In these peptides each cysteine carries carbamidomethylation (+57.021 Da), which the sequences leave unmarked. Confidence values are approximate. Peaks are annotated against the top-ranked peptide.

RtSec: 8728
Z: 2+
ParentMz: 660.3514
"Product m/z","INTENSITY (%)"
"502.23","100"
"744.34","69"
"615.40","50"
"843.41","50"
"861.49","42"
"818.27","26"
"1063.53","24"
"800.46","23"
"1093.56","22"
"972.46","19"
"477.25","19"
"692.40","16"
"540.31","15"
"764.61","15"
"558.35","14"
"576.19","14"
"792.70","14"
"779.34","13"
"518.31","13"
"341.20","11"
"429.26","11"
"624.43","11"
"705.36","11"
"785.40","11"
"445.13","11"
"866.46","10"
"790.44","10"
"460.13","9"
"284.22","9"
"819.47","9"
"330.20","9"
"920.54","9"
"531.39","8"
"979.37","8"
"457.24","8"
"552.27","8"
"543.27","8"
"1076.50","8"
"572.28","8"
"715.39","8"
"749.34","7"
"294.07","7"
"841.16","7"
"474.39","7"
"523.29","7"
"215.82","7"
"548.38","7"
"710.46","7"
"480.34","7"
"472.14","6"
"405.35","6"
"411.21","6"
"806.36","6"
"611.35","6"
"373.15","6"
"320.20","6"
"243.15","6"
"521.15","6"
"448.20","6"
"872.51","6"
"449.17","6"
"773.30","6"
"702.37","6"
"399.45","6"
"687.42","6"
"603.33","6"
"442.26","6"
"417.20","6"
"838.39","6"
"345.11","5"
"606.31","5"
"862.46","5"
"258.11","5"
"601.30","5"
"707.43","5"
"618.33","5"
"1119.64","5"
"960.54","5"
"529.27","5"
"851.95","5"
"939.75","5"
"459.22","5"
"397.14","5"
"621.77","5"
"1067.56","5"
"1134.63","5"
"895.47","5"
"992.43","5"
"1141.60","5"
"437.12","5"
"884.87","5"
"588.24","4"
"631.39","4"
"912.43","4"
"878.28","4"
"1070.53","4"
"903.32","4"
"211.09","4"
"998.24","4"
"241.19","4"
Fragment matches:
320.20,a3
330.20,b3-H2O
405.35,y3
459.22,b4-H2O
477.25,b4
502.23,y4
558.35,b5-H2O
576.19,b5
615.40,y5
705.36,b6
744.34,y6
790.44,a7
800.46,b7-H2O
818.27,b7
819.47,b7 iso1
843.41,y7
972.46,y8
1067.56,y9-H2O
Peptide: FSIEVEIPTER [99%]
Modifications: none | Monoisotopic mass: 1318.6769 Da | Bonds covered: 6 of 10 | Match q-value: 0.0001 | Protein match: ATP-dependent RNA helicase (CGC20_32725, A0A3S5H7H8) | Precursor neutral mass: 1318.688 Da | Order not shown by the fragments: F1-I3, T9-R11

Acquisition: organism=Leishmania donovani. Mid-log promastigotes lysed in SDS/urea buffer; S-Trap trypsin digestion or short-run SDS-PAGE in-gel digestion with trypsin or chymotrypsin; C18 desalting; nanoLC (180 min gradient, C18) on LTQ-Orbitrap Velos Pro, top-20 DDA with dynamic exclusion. Experimental condition: strain: HU3; material: promastigote cells; time: mid-logarithmic growth phase; medium: RPMI with 10% fetal bovine serum and hemin. Digestion was done with trypsin. The data come from LTQ Orbitrap Velos. The fragment scans are low resolution (about ±0.5 m/z).